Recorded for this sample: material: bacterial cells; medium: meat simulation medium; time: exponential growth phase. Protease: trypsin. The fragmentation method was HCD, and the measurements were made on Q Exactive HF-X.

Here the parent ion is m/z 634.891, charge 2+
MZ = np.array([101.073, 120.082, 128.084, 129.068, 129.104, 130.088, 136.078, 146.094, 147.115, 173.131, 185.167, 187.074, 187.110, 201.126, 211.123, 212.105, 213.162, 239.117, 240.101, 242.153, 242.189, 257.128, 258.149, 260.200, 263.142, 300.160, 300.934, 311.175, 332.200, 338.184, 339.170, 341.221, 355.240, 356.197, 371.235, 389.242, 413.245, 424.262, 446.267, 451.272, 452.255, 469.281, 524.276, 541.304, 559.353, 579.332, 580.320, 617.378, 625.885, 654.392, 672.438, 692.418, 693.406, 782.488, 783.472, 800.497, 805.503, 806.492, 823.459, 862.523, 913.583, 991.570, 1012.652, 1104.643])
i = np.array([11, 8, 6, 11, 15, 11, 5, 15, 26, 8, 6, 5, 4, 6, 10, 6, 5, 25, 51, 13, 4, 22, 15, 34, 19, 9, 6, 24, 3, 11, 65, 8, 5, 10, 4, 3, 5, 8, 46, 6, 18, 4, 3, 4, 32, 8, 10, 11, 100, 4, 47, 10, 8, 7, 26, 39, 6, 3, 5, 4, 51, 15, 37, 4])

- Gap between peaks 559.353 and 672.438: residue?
  Here the gap is 113.085, a match for leucine or isoleucine (L/I) with its residue mass of 113.084.

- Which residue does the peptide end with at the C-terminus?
  The residue is lysine (K).

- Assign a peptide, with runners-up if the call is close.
  1) QQVLQLLGELK (prob. 0.99)

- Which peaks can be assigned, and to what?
  147.115: y1+ | 260.200: y2+ | 389.242: y3+ | 446.267: y4+ | 559.353: y5+ | 672.438: y6+ | 800.497: y7+ | 913.583: y8+ | 1012.652: y9+ | 257.128: b2+ | 356.197: b3+ | 469.281: b4+ | 129.104: y1-H2O+ | 130.088: y1-NH3+ | 242.189: y2-H2O+ | 371.235: y3-H2O+ | 782.488: y7-H2O+ | 783.472: y7-NH3+ | 239.117: b2-H2O+ | 240.101: b2-NH3+ | 338.184: b3-H2O+ | 339.170: b3-NH3+ | 451.272: b4-H2O+ | 452.255: b4-NH3+ | 579.332: b5-H2O+ | 580.320: b5-NH3+ | 692.418: b6-H2O+ | 693.406: b6-NH3+ | 805.503: b7-H2O+ | 806.492: b7-NH3+ | 862.523: b8-H2O+ | 991.570: b9-H2O+ | 101.073: a1+ | 625.885: parent-H2O++ | 185.167: int(VL-CO) | 187.074: int(GE) | 213.162: int(VL) | 242.153: int(LQ) | 300.160: int(LGE) | 341.221: int(QVL) | 355.240: int(LQL) | 413.245: int(LLGE)

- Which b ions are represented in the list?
  b2, b3 and b4.

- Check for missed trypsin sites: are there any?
  It has none.

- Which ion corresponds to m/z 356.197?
  That peak, m/z 356.197, is b3+: the first 3 residues (QQV), charge 1+.